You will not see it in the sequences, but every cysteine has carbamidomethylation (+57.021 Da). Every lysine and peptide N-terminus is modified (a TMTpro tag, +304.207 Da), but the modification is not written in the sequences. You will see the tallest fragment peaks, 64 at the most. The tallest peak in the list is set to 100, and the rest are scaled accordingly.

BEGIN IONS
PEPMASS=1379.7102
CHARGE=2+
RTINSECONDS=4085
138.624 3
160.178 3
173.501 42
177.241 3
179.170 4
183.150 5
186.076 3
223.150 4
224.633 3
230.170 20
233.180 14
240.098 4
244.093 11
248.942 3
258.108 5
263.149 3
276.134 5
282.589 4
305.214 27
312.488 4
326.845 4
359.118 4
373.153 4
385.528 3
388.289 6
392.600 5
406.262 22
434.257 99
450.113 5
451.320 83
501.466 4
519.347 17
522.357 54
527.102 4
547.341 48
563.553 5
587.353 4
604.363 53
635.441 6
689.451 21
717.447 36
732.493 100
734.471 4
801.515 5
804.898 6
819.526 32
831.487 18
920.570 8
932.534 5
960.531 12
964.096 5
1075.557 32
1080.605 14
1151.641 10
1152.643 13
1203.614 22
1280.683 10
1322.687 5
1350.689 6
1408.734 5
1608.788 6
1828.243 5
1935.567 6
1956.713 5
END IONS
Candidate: EIGINEDQFQEACTSPLAK
ID confidence: high
Mass error: -3.0 ppm | Intensity explained: 80% | Bond coverage: 18 of 18 | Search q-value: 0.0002 | Neutral mass: 2757.406 Da | Order not fixed by the main ion series: none
Annotation: internal QE-H2O (240.098); internal NE (244.093); internal QE (258.108); internal QF (276.134); intact tag (305.214); internal NED (359.118); a1 (406.262); b1 (434.257); y1 (451.320); a2 (519.347); y2 (522.357); b2 (547.341); b3 (604.363); y3 (635.441); a4 (689.451); b4 (717.447); y4 (732.493); y5-H2O (801.515); y5 (819.526); b5 (831.487); y6 (920.570); a6 (932.534); b6 (960.531); b7 (1075.557); y7 (1080.605); y8 (1151.641); y8 iso1 (1152.643); b8 (1203.614); y9 (1280.683); a9 (1322.687); b9 (1350.689); y10 (1408.734)

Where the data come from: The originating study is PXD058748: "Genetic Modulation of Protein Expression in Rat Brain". In terms of species, the sample is from Rattus norvegicus. The sample: material: whole brain. The proteins were cleaved with trypsin. Which instrument and fragmentation? Orbitrap Fusion and HCD.